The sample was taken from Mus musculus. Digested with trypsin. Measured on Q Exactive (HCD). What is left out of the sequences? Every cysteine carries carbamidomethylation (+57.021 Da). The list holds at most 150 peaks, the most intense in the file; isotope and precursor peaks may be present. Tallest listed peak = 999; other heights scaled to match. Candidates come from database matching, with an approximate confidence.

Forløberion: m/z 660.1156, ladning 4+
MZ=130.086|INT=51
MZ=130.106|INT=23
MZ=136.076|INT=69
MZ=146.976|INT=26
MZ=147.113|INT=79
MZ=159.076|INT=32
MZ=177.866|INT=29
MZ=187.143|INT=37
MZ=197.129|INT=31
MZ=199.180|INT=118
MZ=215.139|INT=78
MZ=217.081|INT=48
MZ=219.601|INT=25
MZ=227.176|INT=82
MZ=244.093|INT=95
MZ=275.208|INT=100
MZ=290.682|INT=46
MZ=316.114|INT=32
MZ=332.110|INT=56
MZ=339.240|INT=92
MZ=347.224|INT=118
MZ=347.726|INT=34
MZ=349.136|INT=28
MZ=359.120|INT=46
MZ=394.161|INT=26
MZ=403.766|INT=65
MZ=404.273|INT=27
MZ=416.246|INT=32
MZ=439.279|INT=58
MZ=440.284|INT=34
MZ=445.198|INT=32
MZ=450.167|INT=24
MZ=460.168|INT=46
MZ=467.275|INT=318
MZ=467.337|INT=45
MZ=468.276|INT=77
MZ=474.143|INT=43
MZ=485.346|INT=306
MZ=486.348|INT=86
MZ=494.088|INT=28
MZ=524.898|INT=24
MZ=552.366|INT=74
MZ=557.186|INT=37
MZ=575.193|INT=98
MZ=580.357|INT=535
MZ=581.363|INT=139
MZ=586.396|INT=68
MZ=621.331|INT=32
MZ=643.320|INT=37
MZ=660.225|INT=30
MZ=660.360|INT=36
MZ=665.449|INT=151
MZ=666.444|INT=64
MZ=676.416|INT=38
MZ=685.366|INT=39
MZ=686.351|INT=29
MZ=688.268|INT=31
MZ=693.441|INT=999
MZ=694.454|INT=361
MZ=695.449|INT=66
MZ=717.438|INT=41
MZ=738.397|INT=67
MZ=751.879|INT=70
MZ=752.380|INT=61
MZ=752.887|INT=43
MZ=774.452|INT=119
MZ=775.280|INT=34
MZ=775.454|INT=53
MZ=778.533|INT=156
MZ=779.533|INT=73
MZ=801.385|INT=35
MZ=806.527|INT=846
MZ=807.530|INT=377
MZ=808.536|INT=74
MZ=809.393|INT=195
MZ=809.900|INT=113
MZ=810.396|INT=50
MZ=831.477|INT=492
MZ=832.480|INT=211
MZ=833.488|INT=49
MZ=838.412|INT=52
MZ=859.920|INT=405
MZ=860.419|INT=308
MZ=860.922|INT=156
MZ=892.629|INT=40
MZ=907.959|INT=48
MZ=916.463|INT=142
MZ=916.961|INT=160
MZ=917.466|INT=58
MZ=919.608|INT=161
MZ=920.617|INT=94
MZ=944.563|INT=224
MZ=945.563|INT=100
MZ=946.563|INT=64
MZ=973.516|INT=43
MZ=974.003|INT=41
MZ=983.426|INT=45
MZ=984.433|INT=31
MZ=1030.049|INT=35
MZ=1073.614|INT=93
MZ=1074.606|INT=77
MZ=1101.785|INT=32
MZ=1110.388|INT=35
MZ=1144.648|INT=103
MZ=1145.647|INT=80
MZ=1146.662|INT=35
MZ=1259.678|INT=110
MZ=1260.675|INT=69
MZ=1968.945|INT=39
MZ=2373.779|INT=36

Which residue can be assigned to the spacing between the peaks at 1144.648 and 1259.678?
The gap equals 115.030 and corresponds to aspartate (D), which has a residue mass of 115.027.

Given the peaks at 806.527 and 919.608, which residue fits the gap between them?
Subtraction gives 113.081, which matches the residue mass of leucine or isoleucine (L/I) (113.084).

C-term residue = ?
Lysine, symbol K.

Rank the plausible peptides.
RPNVLLLLTDDQDAELGGMTPLKK
Probability: 0.99

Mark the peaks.
147.11 → y1 +K
275.21 → y2 +K
485.35 → y4 +PL
586.40 → y5 +T
717.44 → y6 +M
774.45 → y7 +G
831.48 → y8 +G
416.25 → y8(2+)
944.56 → y9 +L
1073.61 → y10 +E
1144.65 → y11 +A
1259.68 → y12 +D
751.88 → y14(2+) +DQ
809.39 → y15(2+) +D
859.92 → y16(2+) +T
916.46 → y17(2+) +L
467.28 → b4
580.36 → b5 +L
290.68 → b5(2+)
693.44 → b6 +L
347.22 → b6(2+)
806.53 → b7 +L
403.77 → b7(2+)
919.61 → b8 +L
130.09 → y1-NH3
467.34 → y4-H2O
621.33 → y12-H2O(2+)
685.37 → y13-H2O(2+)
907.96 → y17-NH3(2+)
676.42 → b6-NH3
738.40 → b13-H2O(2+)
439.28 → a4
552.37 → a5
665.45 → a6
778.53 → a7
187.14 → internal LT-CO
197.13 → internal LT-H2O
199.18 → internal LL-CO
215.14 → internal LT
217.08 → internal TD
227.18 → internal LL
244.09 → internal DQ
316.11 → internal DAE
332.11 → internal TDD
339.24 → internal PLK
359.12 → internal DDQ
460.17 → internal TDDQ
347.73 → b6(2+) M+1
440.28 → a4 M+1
468.28 → b4 M+1
486.35 → y4 M+1
581.36 → b5 M+1
752.38 → y14(2+) M+1
752.89 → y14(2+) M+2
775.45 → y7 M+1
779.53 → a7 M+1
807.53 → b7 M+1
808.54 → b7 M+2
809.90 → y15(2+) M+1
810.40 → y15(2+) M+2
832.48 → y8 M+1
833.49 → y8 M+2
860.42 → y16(2+) M+1
860.92 → y16(2+) M+2
916.96 → y17(2+) M+1
917.47 → y17(2+) M+2
920.62 → b8 M+1
945.56 → y9 M+1
946.56 → y9 M+2
1145.65 → y11 M+1
1260.68 → y12 M+1

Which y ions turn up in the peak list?
y1, y2, y4, y5, y6, y7, y8, y9, y10, y11, y12, y14, y15, y16 and y17.